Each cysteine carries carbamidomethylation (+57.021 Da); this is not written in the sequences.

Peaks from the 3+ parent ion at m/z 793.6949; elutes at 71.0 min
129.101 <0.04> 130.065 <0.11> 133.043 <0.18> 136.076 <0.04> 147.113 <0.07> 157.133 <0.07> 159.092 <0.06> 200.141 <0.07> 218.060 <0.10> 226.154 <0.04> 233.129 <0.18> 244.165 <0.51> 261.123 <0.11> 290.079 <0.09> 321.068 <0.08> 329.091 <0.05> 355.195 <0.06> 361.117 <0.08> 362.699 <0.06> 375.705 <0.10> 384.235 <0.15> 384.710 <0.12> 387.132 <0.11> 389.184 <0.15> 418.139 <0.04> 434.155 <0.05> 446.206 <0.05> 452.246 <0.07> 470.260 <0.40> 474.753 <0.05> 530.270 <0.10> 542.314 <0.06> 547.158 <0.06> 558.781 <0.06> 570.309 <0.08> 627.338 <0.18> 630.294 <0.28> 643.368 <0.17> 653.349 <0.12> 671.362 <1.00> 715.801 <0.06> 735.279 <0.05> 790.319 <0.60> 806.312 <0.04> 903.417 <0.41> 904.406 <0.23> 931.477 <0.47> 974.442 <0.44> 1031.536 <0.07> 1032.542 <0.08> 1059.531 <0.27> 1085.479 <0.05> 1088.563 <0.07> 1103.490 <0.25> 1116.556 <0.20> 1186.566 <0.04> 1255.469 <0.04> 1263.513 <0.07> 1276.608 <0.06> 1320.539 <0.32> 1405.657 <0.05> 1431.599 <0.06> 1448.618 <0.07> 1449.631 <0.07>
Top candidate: NLRWTPYQGCEALCCPEPK
Confidence: 0.99
Mods: only the fixed ones
Precursor mass error: +1.0 ppm
Bonds covered: 15 of 18
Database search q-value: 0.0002
Protein: C4b-binding protein alpha chain (C4BPA, P04003)
Organism: Homo sapiens
Precursor neutral mass: 2378.063 Da
Order taken from the database: N1-R3, P16-E17
Marked peaks: 129.101 -> y1-18 | 133.043 -> imm(C(cam)) | 136.076 -> imm(Y) | 147.113 -> y1 | 159.092 -> imm(W) | 200.141 -> a2 | 218.060 -> internal-GC | 226.154 -> y2-18 | 233.129 -> internal-PY-28 | 244.165 -> y2 | 261.123 -> internal-PY | 290.079 -> internal-CE | 321.068 -> internal-CC | 355.195 -> y3-18 | 361.117 -> internal-CEA | 375.705 -> b6-18(2+) | 384.235 -> b3 | 384.710 -> b6(2+) | 387.132 -> internal-CPE | 389.184 -> internal-PYQ | 418.139 -> internal-GCEA | 434.155 -> internal-LCC | 446.206 -> internal-PYQG | 452.246 -> y4-18 | 470.260 -> y4 | 530.270 -> b8(2+) | 558.781 -> b9(2+) | 570.309 -> b4 | 630.294 -> y5 | 643.368 -> a5 | 653.349 -> b5-18 | 671.362 -> b5 | 715.801 -> y12-18(2+) | 735.279 -> internal-PYQGCE | 790.319 -> y6 | 903.417 -> y7 | 931.477 -> b7 | 974.442 -> y8 | 1031.536 -> a8 | 1032.542 -> a8+i | 1059.531 -> b8 | 1085.479 -> y9-18 | 1088.563 -> a9 | 1103.490 -> y9 | 1116.556 -> b9 | 1263.513 -> y10 | 1320.539 -> y11

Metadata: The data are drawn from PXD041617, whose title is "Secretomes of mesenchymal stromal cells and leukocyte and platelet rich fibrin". Sample from Homo sapiens. Protease for the digest: trypsin. Instrument and fragmentation method: LTQ Orbitrap Elite, HCD.